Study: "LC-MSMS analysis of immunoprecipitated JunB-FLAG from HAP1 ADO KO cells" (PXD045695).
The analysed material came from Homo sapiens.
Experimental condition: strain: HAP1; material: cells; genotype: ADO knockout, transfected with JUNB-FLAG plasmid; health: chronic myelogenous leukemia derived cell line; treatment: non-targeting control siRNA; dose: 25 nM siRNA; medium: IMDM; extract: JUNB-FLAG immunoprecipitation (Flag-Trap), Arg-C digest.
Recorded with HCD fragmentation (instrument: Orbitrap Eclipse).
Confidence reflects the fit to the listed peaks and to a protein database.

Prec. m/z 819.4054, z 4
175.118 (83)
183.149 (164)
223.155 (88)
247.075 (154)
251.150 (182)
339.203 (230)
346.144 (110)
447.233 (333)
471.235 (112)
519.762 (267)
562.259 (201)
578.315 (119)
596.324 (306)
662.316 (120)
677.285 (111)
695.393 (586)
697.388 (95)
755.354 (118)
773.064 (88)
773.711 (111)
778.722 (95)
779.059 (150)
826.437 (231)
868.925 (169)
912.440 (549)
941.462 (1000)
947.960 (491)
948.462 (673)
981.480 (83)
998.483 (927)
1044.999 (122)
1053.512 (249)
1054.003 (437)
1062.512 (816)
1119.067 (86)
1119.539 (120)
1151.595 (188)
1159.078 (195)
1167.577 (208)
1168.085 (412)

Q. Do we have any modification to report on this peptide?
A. No modifications to list.

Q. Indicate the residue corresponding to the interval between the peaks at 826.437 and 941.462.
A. Gap of 115.025 observed, consistent with residue mass 115.027 for aspartate (D).

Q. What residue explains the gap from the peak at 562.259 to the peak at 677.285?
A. The interval measures 115.026 and matches aspartate (D), residue mass 115.027.

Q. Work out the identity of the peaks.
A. 175.118 y1; 447.233 y4; 562.259 y5; 677.285 y6; 662.316 y11^2+; 755.354 y12^2+; 868.925 y14^2+; 912.440 y15^2+; 947.960 y16^2+; 998.483 y17^2+; 1062.512 y18^2+; 1119.067 y19^2+; 1167.577 y20^2+; 778.722 y20^3+; 251.150 b2; 596.324 b5; 695.393 b6; 826.437 b7; 941.462 b8; 471.235 b8^2+; 519.762 b9^2+; 1151.595 b10; 1053.512 y18-H2O^2+; 1054.003 y18-NH3^2+; 1159.078 y20-NH3^2+; 578.315 b5-H2O; 223.155 a2; 247.075 MD internal; 339.203 PLQ internal; 346.144 VMD internal; 779.059 y20^3+ M+1; 948.462 y16^2+ M+1; 1168.085 y20^2+ M+1

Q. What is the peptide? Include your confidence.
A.
#1 HLMTLVMDPLQTASVQWFERTLDDSANR (prob. 0.99)

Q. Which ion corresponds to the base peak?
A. The ion b8 gives the peak at m/z 941.462; it corresponds to the first 8 residues (HLMTLVMD), charge 1+.

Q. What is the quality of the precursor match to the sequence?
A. Theoretical m/z 819.4050; mass error +0.4 ppm.

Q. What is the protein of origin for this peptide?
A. Adenylosuccinate lyase (ADSL, P30566), residues 310 to 337.

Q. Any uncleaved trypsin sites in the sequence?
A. Missed cleavages: 1; C-terminal to R20.